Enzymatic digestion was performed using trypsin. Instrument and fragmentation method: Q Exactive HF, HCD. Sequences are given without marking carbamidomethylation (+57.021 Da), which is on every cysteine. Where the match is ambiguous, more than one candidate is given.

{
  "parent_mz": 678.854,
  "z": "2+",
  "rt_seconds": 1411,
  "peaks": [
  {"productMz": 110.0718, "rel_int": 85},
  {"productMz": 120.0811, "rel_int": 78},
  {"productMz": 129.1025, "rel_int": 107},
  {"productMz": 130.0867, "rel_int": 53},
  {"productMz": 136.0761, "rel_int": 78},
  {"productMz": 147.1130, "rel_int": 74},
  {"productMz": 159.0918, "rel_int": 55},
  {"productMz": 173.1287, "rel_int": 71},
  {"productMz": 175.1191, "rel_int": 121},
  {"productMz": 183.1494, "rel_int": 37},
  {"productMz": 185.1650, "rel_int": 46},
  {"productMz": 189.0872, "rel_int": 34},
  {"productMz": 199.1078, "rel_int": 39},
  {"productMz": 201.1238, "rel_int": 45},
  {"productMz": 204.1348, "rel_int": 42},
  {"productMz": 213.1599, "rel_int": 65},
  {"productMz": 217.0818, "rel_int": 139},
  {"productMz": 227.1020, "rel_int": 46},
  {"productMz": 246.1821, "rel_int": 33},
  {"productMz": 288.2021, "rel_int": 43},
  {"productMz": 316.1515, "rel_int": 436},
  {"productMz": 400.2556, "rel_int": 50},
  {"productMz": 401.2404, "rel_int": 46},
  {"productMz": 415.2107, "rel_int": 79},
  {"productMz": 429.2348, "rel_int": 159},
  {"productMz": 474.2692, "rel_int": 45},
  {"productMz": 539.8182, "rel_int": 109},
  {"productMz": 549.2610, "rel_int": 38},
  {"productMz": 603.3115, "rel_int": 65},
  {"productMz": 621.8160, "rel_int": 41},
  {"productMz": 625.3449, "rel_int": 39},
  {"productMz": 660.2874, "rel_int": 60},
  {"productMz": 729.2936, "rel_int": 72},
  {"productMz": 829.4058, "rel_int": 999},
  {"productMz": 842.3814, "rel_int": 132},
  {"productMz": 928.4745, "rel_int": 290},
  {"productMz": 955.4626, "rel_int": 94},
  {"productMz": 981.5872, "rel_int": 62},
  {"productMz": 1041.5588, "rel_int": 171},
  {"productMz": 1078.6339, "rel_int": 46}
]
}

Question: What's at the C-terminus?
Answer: That is arginine (R).

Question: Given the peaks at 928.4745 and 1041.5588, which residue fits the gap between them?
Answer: gap=113.0843; residue=leucine or isoleucine (L/I); residue mass=113.0841

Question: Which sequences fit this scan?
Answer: TDVIVPEEGELR (99%)

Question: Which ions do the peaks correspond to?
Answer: [(175.12, "y1"), (288.20, "y2"), (474.27, "y4"), (603.31, "y5"), (829.41, "y7"), (415.21, "y7^2"), (928.47, "y8"), (1041.56, "y9"), (217.08, "b2"), (316.15, "b3"), (429.23, "b4"), (189.09, "a2"), (401.24, "a4"), (185.17, "int. VI-28"), (199.11, "int. PE-28"), (213.16, "int. VI"), (227.10, "int. PE")]

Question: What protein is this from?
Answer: Isocitrate dehydrogenase [NADP] cytoplasmic (IDP2, P41939), residues 142 to 153.